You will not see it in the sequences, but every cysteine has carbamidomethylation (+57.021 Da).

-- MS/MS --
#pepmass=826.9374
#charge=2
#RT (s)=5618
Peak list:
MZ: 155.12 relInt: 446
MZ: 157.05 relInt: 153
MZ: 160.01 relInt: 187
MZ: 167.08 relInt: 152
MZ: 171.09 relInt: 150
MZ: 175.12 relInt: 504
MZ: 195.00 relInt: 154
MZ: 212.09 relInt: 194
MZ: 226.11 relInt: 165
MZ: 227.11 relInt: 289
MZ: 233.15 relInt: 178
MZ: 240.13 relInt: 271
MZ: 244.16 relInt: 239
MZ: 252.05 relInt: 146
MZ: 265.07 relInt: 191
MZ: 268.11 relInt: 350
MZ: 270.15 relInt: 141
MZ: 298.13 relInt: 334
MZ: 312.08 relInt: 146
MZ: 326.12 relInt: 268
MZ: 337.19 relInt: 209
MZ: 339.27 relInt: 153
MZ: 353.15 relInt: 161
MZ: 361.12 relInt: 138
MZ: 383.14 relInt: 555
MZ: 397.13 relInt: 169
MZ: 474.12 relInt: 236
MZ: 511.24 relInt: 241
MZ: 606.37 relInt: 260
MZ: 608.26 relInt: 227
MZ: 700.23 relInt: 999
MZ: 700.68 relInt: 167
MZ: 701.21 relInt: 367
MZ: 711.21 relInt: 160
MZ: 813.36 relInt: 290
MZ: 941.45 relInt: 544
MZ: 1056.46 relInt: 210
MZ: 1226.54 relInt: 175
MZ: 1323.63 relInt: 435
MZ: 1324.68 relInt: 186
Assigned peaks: 175.12 = y1 +R; 474.12 = y4 +AVE; 700.23 = y6 +PE; 813.36 = y7 +L; 941.45 = y8 +K; 1056.46 = y9 +D; 1226.54 = y11 +GL; 1323.63 = y12 +P; 233.15 = b2 +MT; 157.05 = y1-H2O; 312.08 = b3-H2O; 1324.68 = y12 isotope
Candidate: MTPPGLDKLPEAVER
Conf.: very strong, 99%
Competing matches: none close
Modified residues: none; Elemental formula: C72H121N19O23S; Precursor error: -0.1 ppm; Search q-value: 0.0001; Neutral mass: 1651.860 Da; Stretches of unproven order: M1-T2, G5-L6, P10-E11, A12-E14

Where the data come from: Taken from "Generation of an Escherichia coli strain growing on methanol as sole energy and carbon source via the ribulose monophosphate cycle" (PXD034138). The sample was taken from Escherichia coli. The study compares the proteome of an ancestral methanol-dependent Escherichia coli strain (BW25113 ΔfrmA ΔtpiA expressing mdh, hps and phi) grown on methanol plus pyruvate with that of an evolved synthetic methylotroph grown on methanol alone. Five biological replicate cultures per strain were harvested at mid-exponential phase and analysed by label-free proteomics. Sample conditions: material: cells. Protein digestion was performed with trypsin. Measurements were performed with Orbitrap Fusion Lumos as the instrument. Fragment m/z values are accurate only to about 0.5.